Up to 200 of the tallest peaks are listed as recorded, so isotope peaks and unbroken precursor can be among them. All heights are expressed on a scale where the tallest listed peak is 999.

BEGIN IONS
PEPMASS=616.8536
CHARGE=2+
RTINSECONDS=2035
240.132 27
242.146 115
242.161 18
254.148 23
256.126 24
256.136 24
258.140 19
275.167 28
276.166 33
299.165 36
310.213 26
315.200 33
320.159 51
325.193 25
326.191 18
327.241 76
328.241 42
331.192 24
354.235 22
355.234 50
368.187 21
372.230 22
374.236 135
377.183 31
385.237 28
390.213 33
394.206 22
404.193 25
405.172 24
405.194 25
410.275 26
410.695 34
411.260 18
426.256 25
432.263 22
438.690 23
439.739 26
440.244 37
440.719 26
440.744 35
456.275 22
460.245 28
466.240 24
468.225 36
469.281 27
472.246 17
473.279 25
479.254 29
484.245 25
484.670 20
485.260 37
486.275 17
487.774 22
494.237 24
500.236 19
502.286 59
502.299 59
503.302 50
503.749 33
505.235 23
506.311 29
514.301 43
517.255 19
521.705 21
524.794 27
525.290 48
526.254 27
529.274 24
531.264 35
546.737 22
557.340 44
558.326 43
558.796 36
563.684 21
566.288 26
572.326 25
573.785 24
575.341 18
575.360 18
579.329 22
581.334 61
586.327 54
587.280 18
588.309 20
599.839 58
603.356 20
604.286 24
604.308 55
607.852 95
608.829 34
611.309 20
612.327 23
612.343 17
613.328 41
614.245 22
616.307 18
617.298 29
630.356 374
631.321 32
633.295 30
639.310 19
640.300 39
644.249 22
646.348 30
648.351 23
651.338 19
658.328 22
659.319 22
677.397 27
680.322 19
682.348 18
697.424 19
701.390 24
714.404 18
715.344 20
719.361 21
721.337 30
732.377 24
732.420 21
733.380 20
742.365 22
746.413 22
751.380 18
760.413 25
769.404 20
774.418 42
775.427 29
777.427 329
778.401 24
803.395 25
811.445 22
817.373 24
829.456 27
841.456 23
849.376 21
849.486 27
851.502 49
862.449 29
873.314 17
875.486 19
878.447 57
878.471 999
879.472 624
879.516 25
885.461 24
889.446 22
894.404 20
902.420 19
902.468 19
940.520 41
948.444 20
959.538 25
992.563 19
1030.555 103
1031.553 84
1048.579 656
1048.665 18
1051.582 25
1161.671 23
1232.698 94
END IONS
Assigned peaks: y(2)+ 275.167 | y(3)+ 374.236 | y(4)+ 502.299 | y(5)+ 630.356 | y(6)+ 777.427 | y(7)+ 878.471 | y(7)++ 439.739 | y(9)+ 1048.579 | y(9)++ 524.794 | y(10)+ 1161.671 | y(10)++ 581.334 | b(3)+ 242.146 | b(4)+ 355.234 | b(5)+ 456.275 | b(6)+ 603.356 | y(2)-NH3+ 258.140 | y(5)-NH3+ 613.328 | y(8)-NH3++ 487.774 | y(9)-H2O+ 1030.555 | y(10)-H2O++ 572.326 | b(8)-H2O+ 841.456 | b(9)-H2O+ 940.520 | a(4)+ 327.241 | precursor-H2O++ 607.852 | precursor+ 1232.698 | int(TFQ) 377.183 | int(FQQ) 404.193 | y(7)+ M+1 879.472 | y(9)-H2O+ M+1 1031.553
Sequences that fit:
#1 ALGLTFQQVQK [firm, 99%]
Calculated mass: 1231.6925 Da | Precursor mass error: +0.1 ppm | Intensity explained: 54% | Bonds covered: 9 of 10 | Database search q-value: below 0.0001 | From protein: HipB-family transcriptional regulator (CCNA_02755, A0A0H3CBD7) | Location: 35-45 | Species: Caulobacter vibrioides | Measured neutral mass: 1231.693 Da | Termini: one end was not made by the enzyme

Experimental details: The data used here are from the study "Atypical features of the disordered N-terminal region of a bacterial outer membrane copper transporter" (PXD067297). Taxonomy: Caulobacter vibrioides NA1000. Recorded for this sample: strain: NA1000; medium: PYE. enzyme=trypsin. The experiment used timsTOF Pro as its mass spectrometer.